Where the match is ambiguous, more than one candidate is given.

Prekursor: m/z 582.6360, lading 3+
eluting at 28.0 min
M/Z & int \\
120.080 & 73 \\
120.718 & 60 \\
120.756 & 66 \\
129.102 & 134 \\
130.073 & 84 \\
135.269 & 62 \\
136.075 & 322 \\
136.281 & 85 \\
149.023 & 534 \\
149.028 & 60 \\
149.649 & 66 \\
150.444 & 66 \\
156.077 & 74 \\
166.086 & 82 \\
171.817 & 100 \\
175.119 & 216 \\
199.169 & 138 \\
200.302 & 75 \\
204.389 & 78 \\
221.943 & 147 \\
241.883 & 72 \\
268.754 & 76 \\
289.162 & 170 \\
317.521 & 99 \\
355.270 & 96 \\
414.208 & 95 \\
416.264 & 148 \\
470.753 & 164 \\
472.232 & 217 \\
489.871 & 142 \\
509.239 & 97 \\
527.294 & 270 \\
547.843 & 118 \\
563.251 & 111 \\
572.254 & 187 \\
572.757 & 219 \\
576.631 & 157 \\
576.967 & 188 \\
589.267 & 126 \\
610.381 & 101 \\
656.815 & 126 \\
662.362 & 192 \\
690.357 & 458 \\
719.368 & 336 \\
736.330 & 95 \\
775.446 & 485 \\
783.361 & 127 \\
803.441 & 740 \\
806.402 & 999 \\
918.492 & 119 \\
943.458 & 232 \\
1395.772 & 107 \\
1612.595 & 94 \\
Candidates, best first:
1. RGEALYLHSSSELQR - 99%
Chemical formula: C74H120N24O25
Calculated mass: 1744.8856 Da
Precursor error: +0.3 ppm
Cleavages seen: 8 of 14
Order not shown by the fragments: R1-A4, S10-E12, L13-Q14
Marked peaks: y1 = 175.12, y3 = 416.26, y6 = 719.37, y7 = 806.40, y8 = 943.46, y8(2+) = 472.23, b4 = 414.21, b5 = 527.29, b6 = 690.36, b7 = 803.44, b8(2+) = 470.75, b12-H2O(2+) = 656.82, a6 = 662.36, a7 = 775.45, precursor-H2O(3+) = 576.63, immonium Y = 136.08, precursor-H2O(3+) M+1 = 576.97

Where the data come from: Proteolysis: trypsin. The peptides were measured on Orbitrap Fusion.